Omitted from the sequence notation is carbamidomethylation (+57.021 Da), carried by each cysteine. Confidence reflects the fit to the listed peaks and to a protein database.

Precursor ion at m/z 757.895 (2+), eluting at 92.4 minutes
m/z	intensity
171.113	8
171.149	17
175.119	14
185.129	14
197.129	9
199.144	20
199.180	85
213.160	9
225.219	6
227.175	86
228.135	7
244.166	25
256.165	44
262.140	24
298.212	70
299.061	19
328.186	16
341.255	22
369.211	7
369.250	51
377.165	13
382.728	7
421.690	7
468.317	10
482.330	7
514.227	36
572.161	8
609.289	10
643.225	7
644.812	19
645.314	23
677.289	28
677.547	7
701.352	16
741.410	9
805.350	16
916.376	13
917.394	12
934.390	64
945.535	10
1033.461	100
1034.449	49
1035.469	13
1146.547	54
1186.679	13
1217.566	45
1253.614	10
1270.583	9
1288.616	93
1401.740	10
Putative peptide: ILAALVEQYHDDK (confidence 0.99)
Share of listed intensity explained: 74%; Cleavages seen: 11 of 12; Organism: Aquifex aeolicus
Matched peaks:
mz,ion
185.129,int(LA)
199.180,a2+
213.160,int(LV)
227.175,b2+
256.165,int(LAA)
262.140,y2+
298.212,b3+
341.255,a4+
369.250,b4+
377.165,y3+
482.330,b5+
514.227,y4+
609.289,y10++
644.812,y11++
645.314,y11++ 13C
677.289,y5+
701.352,y12++
805.350,y6+
916.376,y7-H2O+
934.390,y7+
1033.461,y8+
1146.547,y9+
1217.566,y10+
1288.616,y11+

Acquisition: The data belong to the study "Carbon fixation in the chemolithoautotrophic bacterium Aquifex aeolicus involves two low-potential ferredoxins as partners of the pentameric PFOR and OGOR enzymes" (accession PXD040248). Taxon: Aquifex aeolicus. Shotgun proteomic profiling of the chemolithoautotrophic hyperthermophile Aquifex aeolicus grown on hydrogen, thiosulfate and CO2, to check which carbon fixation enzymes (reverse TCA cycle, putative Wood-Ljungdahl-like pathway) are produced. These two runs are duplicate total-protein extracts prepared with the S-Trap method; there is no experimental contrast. Protease for the digest: trypsin. Instrument used: Q Exactive. Fragmentation used: HCD.